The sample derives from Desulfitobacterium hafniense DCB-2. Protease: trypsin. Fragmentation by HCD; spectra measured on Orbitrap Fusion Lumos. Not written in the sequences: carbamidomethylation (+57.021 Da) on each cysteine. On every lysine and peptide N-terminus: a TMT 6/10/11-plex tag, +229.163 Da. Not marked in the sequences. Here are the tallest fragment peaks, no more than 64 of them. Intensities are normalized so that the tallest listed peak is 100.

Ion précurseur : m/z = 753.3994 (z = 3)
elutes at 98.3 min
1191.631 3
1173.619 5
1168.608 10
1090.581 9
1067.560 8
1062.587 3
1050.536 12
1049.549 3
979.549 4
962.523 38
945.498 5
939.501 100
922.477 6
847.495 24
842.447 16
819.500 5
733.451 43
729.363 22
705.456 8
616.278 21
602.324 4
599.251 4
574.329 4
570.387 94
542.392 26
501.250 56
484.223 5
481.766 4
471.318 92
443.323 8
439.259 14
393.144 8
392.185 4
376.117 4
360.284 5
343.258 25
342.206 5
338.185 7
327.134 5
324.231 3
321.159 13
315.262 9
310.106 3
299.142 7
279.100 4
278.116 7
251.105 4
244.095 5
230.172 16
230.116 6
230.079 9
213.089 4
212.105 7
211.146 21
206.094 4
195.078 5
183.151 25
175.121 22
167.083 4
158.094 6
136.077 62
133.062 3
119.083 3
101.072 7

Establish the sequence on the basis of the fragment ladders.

The neutral mass calculated from the precursor m/z 753.3994 and charge 3+ is 2257.176 Da.

Beginning at water plus a proton (19.018), read the y ions from the C-terminus:
y1 175.121: +156.103 = R
y2 338.185: +163.064 = Y
y3 501.250: +163.065 = Y
y4 616.278: +115.028 = D
y5 729.363: +113.085 = L/I
y6 842.447: +113.084 = L/I
y7 939.501: +97.054 = P
y8 1067.560: +128.059 = Q
y9 1168.608: +101.048 = T
Last y -> MH+ (whole peptide): 1089.58 = an unassigned stretch

b series, reading in from the N-terminus, initial value a proton (1.007):
b1 343.258: +342.251 = L/I with the terminal +229.16
b2 471.318: +128.060 = Q
b3 570.387: +99.069 = V
b4 733.451: +163.064 = Y
b5 847.495: +114.044 = N
b6 962.523: +115.028 = D
b7 1090.581: +128.058 = Q
b8 1191.631: +101.050 = T

Peptide matched to the spectrum: LQVYNDQTQPLIDYYR, computed mass 2257.158 Da. The steps do not tell L from I, so the letters chosen there are not shown by the ladders.

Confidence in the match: secure
Fragment ions: {"175.121": "y1", "338.185": "y2", "501.250": "y3", "616.278": "y4", "729.363": "y5", "842.447": "y6", "939.501": "y7", "1067.560": "y8", "1168.608": "y9", "343.258": "b1", "471.318": "b2", "570.387": "b3", "733.451": "b4", "847.495": "b5", "962.523": "b6", "1090.581": "b7", "1191.631": "b8", "158.094": "y1-17", "321.159": "y2-17", "484.223": "y3-17", "599.251": "y4-17", "922.477": "y7-17", "1049.549": "y8-18", "1050.536": "y8-17", "945.498": "b6-17", "1173.619": "b8-18", "315.262": "a1", "443.323": "a2", "542.392": "a3", "705.456": "a4", "819.500": "a5", "1062.587": "a7", "183.151": "internal-PL-28", "211.146": "internal-PL", "212.105": "internal-QT-18", "230.079": "internal-ND", "230.116": "internal-QT", "244.095": "internal-DQ", "251.105": "internal-DY-28", "278.116": "internal-YN", "279.100": "internal-DY", "299.142": "internal-YY-28", "324.231": "internal-PLI", "327.134": "internal-YY", "342.206": "internal-LID", "392.185": "internal-IDY", "393.144": "internal-YND", "439.259": "internal-PLID", "602.324": "internal-PLIDY", "101.072": "immonium Q", "136.077": "immonium Y", "230.172": "cleaved tag"}